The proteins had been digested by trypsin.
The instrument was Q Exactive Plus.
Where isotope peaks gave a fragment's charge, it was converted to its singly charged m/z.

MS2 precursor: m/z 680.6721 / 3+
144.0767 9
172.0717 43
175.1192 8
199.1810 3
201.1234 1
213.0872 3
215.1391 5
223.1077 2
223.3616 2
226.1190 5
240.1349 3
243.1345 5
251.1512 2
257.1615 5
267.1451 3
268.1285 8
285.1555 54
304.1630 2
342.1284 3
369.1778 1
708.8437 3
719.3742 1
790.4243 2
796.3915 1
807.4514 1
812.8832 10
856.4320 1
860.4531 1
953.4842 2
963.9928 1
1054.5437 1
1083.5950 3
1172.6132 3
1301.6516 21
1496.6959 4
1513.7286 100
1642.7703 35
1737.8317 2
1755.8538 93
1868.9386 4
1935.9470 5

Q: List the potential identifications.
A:
  NGIIEPDETTYAYLRER: 0.99

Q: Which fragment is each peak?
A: 175.12 [y1]; 304.16 [y2]; 807.45 [y6]; 1172.61 [y9]; 1301.65 [y10]; 708.84 [y11++]; 1513.73 [y12]; 1642.77 [y13]; 1755.85 [y14]; 1868.94 [y15]; 172.07 [b2]; 285.16 [b3]; 790.42 [y6-NH3]; 953.48 [y7-NH3]; 1496.70 [y12-NH3]; 812.88 [y13-H2O++]; 1737.83 [y14-H2O]; 267.15 [b3-H2O]; 268.13 [b3-NH3]; 144.08 [a2]; 257.16 [a3]; 213.09 [int PD]; 215.14 [int IE-CO]; 243.13 [int IE]; 342.13 [int EPD]

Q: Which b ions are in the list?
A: b2 and b3.